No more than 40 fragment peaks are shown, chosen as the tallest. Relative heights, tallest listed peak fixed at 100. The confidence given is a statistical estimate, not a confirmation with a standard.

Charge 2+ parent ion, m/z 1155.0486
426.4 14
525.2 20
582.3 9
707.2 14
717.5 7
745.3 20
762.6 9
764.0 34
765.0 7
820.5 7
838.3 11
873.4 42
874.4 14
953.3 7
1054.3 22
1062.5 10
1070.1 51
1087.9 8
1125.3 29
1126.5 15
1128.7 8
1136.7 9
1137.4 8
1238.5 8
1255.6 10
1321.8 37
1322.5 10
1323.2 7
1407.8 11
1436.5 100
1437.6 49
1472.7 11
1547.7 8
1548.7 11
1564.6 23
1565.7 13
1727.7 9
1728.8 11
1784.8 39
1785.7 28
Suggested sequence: [Carbamidomethyl]-IPSAVGYQPTLATDMGSMQER
Confidence: 90%
Theoretical neutral mass: 2308.0828 Da
Error: -0.1 ppm
Matched intensity: 75%
Observed mass: 2308.083 Da
Explained peaks: y(6) (707.2); y(7) (838.3); y(8) (953.3); y(9) (1054.3); y(10) (1125.3); y(11) (1238.5); y(13) (1436.5); y(14) (1564.6); y(15) (1727.7); y(16) (1784.8); y(20)++ (1070.1); b(5) (525.2); b(6) (582.3); b(7) (745.3); b(8) (873.4); b(12) (1255.6); y(12)-NH3 (1322.5); y(14)-NH3 (1547.7); b(17)-H2O (1728.8); a(7) (717.5); b(8) isotope (874.4); y(10) isotope (1126.5); y(13) isotope (1437.6); y(14) isotope (1565.7); y(16) isotope (1785.7)

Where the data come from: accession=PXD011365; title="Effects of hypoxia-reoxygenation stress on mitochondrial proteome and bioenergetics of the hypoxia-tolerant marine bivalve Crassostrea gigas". The sample is from Magallana gigas. Conditions of this sample: material: gill mitochondria; extract: phosphoprotein-enriched mitochondrial proteins. The protein sample was treated with trypsin for digestion. Fragmentation method: CID. Low-resolution MS/MS; allow 0.5 m/z on fragment masses.